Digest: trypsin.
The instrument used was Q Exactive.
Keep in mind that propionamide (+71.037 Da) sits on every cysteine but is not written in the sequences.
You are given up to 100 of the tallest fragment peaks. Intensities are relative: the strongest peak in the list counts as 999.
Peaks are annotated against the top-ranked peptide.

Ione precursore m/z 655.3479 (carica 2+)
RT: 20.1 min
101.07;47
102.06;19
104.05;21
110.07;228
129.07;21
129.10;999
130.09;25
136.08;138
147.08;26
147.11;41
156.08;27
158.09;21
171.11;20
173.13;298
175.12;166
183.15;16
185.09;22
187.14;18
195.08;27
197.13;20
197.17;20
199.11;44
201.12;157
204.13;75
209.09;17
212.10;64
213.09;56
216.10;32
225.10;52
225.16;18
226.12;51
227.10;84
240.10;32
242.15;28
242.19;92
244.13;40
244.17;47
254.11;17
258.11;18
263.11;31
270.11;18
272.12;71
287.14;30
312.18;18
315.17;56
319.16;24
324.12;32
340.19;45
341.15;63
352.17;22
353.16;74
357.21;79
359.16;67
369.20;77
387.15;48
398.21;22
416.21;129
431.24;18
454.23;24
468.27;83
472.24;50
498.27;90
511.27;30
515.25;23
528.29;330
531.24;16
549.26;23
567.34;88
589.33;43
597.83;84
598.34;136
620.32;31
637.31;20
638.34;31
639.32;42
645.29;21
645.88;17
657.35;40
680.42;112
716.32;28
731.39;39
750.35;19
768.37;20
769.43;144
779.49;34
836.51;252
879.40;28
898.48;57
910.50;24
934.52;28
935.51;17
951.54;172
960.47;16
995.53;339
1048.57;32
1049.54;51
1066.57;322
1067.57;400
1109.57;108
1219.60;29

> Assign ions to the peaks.
101.07 is immonium Q, 102.06 is immonium E, 158.09 is y1-NH3, 173.13 is a2, 175.12 is y1, 201.12 is b2, 226.12 is internal-PGA, 315.17 is b3, 340.19 is internal-PEI, 341.15 is internal-NPE, 431.24 is y4, 454.23 is internal-NPEI, 498.27 is y9 2+, 511.27 is y5-NH3, 528.29 is y5, 639.32 is y6-NH3, 769.43 is y7, 898.48 is y8, 995.53 is y9, 1109.57 is y10

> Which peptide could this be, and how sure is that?
TVNPEIQPGAQR (99%)

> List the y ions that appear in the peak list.
y1, y4, y5, y7, y8, y9 and y10.

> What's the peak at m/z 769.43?
At m/z 769.43: y7, corresponding to the last 7 residues (IQPGAQR), charge 1+.

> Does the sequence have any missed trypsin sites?
Count: 0.